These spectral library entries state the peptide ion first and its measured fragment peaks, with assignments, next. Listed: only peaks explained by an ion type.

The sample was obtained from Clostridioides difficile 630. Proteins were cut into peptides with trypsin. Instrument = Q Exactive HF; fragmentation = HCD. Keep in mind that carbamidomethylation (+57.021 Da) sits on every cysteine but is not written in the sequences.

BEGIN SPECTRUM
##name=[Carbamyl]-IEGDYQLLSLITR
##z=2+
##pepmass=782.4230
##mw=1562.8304
|m/z (Th)|intensity|Ion|
|:-:|:-:|:-:|
|129.10|100|a1+|
|136.08|47|Y immonium|
|157.10|45|b1+|
|175.12|24|y1+|
|259.14|7|y2-NH3+|
|276.17|27|y2+|
|284.09|28|int EGD-H2O|
|286.14|10|b2+|
|292.13|23|int YQ|
|302.10|62|int EGD|
|343.16|6|b3+|
|389.25|30|y3+|
|458.19|17|b4+|
|464.18|5|int GDYQ|
|502.34|25|y4+|
|589.37|92|y5+|
|621.25|6|b5+|
|702.45|78|y6+|
|815.54|75|y7+|
|862.40|7|b7+|
|926.58|6|y8-NH3+|
|943.60|52|y8+|
|1106.66|41|y9+|
|1278.71|27|y11+|
|1279.71|35|y11+ isotope|
|1407.75|25|y12+|
END SPECTRUM
Probability: 90%